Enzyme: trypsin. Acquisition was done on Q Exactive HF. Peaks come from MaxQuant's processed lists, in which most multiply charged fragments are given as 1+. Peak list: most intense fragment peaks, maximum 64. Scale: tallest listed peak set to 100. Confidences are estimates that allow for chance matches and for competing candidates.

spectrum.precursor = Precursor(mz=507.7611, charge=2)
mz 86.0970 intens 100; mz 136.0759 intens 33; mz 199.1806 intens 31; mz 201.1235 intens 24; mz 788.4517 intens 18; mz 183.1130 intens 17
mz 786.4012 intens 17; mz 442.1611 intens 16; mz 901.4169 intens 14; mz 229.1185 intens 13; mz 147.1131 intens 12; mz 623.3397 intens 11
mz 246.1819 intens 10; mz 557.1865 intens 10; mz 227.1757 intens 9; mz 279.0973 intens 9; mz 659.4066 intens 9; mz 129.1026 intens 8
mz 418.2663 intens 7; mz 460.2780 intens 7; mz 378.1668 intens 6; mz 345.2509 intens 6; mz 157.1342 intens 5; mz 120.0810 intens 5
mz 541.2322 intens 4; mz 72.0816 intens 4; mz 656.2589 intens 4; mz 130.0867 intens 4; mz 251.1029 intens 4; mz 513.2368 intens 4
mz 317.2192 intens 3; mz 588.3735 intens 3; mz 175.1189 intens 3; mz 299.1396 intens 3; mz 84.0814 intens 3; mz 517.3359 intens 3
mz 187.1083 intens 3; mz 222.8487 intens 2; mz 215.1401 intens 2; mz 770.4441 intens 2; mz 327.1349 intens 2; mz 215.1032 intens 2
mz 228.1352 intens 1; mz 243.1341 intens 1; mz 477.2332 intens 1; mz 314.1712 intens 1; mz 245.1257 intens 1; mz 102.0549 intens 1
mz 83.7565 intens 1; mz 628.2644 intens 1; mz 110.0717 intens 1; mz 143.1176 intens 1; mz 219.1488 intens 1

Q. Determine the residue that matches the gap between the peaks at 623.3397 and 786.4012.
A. Taking the difference yields 163.0615, in agreement with tyrosine (Y), residue mass 163.0633.

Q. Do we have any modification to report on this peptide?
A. No modifications to list.

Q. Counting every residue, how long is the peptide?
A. Residues: 8.

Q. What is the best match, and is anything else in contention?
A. LDYYDVVK [very high, 99%]

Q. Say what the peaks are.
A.
- 72.08: Imm-V
- 84.08: Imm-K-NH3
- 86.10: Imm-L/I
- 129.10: y1-H2O
- 130.09: y1-NH3
- 136.08: Imm-Y
- 147.11: y1
- 187.11: DV-CO internal
- 201.12: a2
- 215.10: DV internal
- 229.12: b2
- 246.18: y2
- 251.10: DY-CO internal
- 279.10: DY internal
- 299.14: YY-CO internal
- 314.17: DVV internal
- 327.13: YY internal
- 345.25: y3
- 378.17: YDV internal
- 442.16: DYY internal
- 460.28: y4
- 477.23: YDVV internal
- 541.23: YYDV internal
- 557.19: DYYD internal
- 623.34: y5
- 786.40: y6

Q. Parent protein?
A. Peptide hydrolase (BJF96_g2107, A0A2J8CBT3), residues 78 to 85.

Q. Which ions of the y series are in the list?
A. y1, y2, y3, y4, y5 and y6.

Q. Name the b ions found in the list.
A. b2.

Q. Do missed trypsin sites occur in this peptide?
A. It has none.